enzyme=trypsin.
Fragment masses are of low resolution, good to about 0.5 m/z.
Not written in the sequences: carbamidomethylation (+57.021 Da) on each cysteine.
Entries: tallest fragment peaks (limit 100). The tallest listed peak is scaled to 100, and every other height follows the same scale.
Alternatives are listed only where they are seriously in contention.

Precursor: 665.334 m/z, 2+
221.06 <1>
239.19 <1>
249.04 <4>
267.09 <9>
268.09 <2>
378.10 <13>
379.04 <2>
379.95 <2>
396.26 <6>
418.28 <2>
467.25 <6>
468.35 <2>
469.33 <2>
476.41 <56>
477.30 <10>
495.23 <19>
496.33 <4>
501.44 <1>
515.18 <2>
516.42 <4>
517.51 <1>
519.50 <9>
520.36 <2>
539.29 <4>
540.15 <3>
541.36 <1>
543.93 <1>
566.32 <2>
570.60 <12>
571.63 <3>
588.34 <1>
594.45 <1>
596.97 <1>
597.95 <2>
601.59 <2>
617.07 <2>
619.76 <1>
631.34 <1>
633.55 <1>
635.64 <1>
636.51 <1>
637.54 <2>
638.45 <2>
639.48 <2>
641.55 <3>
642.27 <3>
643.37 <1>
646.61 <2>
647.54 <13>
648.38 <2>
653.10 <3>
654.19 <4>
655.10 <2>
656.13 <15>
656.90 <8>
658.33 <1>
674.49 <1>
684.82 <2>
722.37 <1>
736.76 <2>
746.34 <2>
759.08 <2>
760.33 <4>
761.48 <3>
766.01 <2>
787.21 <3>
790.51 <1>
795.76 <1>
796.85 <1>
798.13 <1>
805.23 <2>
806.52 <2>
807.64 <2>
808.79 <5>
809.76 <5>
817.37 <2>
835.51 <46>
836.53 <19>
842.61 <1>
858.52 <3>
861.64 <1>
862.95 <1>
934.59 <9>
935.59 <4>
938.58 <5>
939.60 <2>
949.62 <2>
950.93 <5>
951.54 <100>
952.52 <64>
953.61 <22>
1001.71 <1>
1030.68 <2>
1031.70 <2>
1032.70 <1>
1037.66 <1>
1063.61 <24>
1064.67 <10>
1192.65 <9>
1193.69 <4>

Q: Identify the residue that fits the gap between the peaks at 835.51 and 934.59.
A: Gap: 99.08 | Match: valine (V) | Residue mass: 99.07

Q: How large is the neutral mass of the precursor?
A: 1328.653 Da, from (m/z − 1.00728) × 2.

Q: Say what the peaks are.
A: 469.33 is y(3), 835.51 is y(7), 934.59 is y(8), 1063.61 is y(9), 1192.65 is y(10), 267.09 is b(2), 396.26 is b(3), 495.23 is b(4), 249.04 is b(2)-H2O, 378.10 is b(3)-H2O, 467.25 is a(4), 656.13 is p-H2O++, 379.04 is b(3)-H2O iso1, 496.33 is b(4) iso1, 836.53 is y(7) iso1, 935.59 is y(8) iso1, 1064.67 is y(9) iso1, 1193.69 is y(10) iso1

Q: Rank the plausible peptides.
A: HEEVPVVAMYR
Confidence: almost certain, 99%

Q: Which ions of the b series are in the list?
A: b2, b3 and b4.

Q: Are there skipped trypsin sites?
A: No site was missed.

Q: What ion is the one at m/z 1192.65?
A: m/z 1192.65 = y(10); the last 10 residues (EEVPVVAMYR), charge 1+.